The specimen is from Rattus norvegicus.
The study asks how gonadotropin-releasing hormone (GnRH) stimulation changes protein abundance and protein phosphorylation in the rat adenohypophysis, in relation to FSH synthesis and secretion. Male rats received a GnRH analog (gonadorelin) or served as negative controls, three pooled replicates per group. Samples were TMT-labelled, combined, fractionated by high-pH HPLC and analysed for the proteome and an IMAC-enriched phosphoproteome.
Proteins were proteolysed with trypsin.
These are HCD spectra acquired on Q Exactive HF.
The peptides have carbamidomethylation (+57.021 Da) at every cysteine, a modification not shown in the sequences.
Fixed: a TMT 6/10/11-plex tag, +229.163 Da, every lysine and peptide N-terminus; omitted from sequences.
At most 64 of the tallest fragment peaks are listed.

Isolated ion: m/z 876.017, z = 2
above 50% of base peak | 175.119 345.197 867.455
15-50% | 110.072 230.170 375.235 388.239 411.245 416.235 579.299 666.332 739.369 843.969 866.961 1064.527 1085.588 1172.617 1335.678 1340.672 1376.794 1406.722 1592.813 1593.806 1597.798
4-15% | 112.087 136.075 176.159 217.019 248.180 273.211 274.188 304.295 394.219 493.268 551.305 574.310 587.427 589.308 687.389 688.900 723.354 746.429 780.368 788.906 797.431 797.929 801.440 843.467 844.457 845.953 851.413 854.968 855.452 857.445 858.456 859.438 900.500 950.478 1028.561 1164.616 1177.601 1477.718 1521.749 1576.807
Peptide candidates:
  KIFSQQADLSR | 0.90
Modified residues: only the fixed ones; Chemical formula: C72[13C]8H133N19[15N]2O22; Matched intensity: 18%; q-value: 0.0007; Stretches of unproven order: I2-D8, L9-S10
Fragment annotation: y1 (175.119); y3 (375.235); b1 (587.427); b8 (1376.794); b8^2 (688.900); imm R-NH3 (112.087); whole tag (230.170)
Probable second peptide in the scan: DAYSGGAVNLYHVR (2+, m/z 875.96): y2 (274.188); y3 (411.245); b2 (416.235); y4 (574.310); b3 (579.299); b4 (666.332); y5 (687.389); b5 (723.354); b6 (780.368); y6 (801.440); b7 (851.413); y7 (900.500); b8 (950.478); y9 (1028.561); b9 (1064.527); y10 (1085.588); y11 (1172.617); b10 (1177.601); y12 (1335.678); b11 (1340.672); y13 (1406.722); b12 (1477.718)